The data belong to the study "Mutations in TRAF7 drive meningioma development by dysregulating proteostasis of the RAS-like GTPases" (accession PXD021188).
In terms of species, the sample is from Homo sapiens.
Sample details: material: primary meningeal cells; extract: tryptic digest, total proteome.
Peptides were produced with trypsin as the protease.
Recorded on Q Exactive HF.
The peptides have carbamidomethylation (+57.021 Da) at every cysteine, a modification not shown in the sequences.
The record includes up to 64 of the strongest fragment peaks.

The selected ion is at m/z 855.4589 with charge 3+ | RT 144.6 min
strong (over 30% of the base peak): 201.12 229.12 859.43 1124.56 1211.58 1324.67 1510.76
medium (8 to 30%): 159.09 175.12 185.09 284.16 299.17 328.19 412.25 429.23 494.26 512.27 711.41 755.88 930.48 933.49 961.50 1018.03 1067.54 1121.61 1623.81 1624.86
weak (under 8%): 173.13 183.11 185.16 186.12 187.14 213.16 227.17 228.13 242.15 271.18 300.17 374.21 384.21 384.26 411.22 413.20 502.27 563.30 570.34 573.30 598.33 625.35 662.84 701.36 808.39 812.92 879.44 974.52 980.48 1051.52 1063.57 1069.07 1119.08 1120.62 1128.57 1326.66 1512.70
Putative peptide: DLVTTLGGALLWLSGHAGTQAQGAAR
ID confidence: confident, 99%
Chemical formula: C112H182N34O35; Intensity explained: 77%; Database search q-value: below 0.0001; Taxon: Homo sapiens; Observed mass: 2563.355 Da; Order not shown by the fragments: D1-L2, G7-L10, G18-T19, G23-A25
Peak assignments: 159.09 [imm W] | 175.12 [y1] | 185.16 [internal LV-28] | 201.12 [a2] | 213.16 [internal LV] | 227.17 [internal LL] | 228.13 [internal LGG] | 229.12 [b2] | 242.15 [internal GAL] | 299.17 [internal LGGA] | 300.17 [y3-17] | 328.19 [b3] | 374.21 [y4] | 411.22 [b4-18] | 429.23 [b4] | 502.27 [y5] | 512.27 [b5-18] | 573.30 [y6] | 625.35 [b6-18] | 662.84 [y14^2] | 701.36 [y7] | 755.88 [y15^2] | 859.43 [y9] | 930.48 [y10] | 961.50 [y20^2] | 1018.03 [y21^2] | 1067.54 [y11] | 1119.08 [y23^2] | 1124.56 [y12] | 1211.58 [y13] | 1324.67 [y14] | 1510.76 [y15] | 1623.81 [y16]